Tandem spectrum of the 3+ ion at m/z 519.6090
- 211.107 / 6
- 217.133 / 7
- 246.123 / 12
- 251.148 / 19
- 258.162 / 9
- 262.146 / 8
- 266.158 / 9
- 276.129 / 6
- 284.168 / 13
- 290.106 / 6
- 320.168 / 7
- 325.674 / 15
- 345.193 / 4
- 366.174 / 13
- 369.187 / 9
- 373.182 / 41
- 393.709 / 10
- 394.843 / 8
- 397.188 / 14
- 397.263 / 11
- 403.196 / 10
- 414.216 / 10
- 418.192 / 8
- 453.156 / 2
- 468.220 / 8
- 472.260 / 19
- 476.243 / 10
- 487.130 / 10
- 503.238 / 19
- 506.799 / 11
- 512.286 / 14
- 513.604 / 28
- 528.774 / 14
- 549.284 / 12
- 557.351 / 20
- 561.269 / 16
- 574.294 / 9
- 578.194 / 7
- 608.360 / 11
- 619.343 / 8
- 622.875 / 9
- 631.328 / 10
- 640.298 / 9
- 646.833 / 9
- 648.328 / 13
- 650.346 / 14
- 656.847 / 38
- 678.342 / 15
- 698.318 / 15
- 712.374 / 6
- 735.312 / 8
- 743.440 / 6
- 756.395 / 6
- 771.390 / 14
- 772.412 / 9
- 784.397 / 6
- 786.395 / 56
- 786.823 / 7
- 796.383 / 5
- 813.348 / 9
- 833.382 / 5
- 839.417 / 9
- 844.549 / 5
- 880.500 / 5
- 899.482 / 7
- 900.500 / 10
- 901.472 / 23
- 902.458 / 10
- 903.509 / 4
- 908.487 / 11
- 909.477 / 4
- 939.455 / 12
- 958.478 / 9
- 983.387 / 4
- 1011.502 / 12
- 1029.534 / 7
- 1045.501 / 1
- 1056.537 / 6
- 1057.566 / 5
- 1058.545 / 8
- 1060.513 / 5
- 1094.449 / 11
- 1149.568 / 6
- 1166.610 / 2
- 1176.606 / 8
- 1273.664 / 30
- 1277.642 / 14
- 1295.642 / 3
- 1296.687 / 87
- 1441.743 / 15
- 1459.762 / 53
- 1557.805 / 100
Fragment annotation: 217.13 a2+, 284.17 y2+, 345.19 a3+, 373.18 b3+, 393.71 y6++, 414.22 internal-QVW, 472.26 b4+, 503.24 internal-HHLD, 512.29 y4+, 513.60 parent-H2O+++, 574.29 internal-WLHH, 631.33 y5-H2O+, 648.33 y10-NH3++, 656.85 y10++, 786.40 y6+, 899.48 y7+, 908.49 b7+, 1166.61 y9-H2O+, 1273.66 b10+, 1295.64 y10-NH3+, 1441.74 y11-H2O+, 1459.76 y11+
Leading candidate: PFQVWLHHLDHK
Probability correct: 99%
Matched intensity: 33% | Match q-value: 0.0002 | From protein: PTB-containing, cubilin and LRP1-interacting protein (PID1, Q7Z2X4) | Protein's organism: Homo sapiens | Order not shown by the fragments: L9-D10, H11-K12

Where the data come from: Biological source: Homo sapiens. Proteolysis: trypsin. Instrument | timsTOF Pro. Note that fragments of known charge are reported as if singly charged.